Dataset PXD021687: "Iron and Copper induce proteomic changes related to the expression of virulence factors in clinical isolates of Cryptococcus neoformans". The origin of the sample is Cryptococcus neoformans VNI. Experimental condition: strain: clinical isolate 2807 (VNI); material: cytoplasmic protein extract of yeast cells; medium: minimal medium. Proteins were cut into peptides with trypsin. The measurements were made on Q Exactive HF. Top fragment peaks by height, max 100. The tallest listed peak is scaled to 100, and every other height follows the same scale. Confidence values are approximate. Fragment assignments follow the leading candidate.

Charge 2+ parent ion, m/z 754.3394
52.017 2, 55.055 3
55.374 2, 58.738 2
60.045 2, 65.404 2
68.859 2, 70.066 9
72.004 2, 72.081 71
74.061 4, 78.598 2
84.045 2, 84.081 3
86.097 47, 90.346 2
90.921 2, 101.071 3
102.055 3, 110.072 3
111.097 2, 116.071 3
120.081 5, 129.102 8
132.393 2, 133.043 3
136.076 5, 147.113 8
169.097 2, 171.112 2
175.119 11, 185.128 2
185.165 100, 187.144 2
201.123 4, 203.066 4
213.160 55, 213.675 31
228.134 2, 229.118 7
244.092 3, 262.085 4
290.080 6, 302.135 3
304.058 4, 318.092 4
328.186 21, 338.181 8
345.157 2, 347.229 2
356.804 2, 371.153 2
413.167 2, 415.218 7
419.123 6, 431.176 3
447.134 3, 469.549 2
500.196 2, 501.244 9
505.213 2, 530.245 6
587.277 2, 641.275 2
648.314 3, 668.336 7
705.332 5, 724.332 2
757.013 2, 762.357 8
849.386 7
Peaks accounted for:
  175.119 y1 +R
  338.181 y2 +Y
  501.244 y3 +Y
  648.314 y4 +F
  705.332 y5 +G
  762.357 y6 +G
  849.386 y7 +S
  213.160 b2 +VL
  328.186 b3 +D
  415.218 b4 +S
  530.245 b5 +D
  641.275 b6-H2O
  185.165 a2
  201.123 int(LD-CO)
  203.066 int(DS)
  229.118 int(LD)
  318.092 int(DSD)
  431.176 int(LDSD)
  447.134 int(DSDE)
  60.045 S immonium
  72.081 V immonium
  84.045 E-H2O immonium
  86.097 L/I immonium
  102.055 E immonium
  120.081 F immonium
  136.076 Y immonium
ID: VLDSDESGGFYYR
Estimated probability: 0.99
Molecular formula: C67H94N16O24
Error: +1.0 ppm
Intensity explained: 71%
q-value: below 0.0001
Stretches of unproven order: V1-L2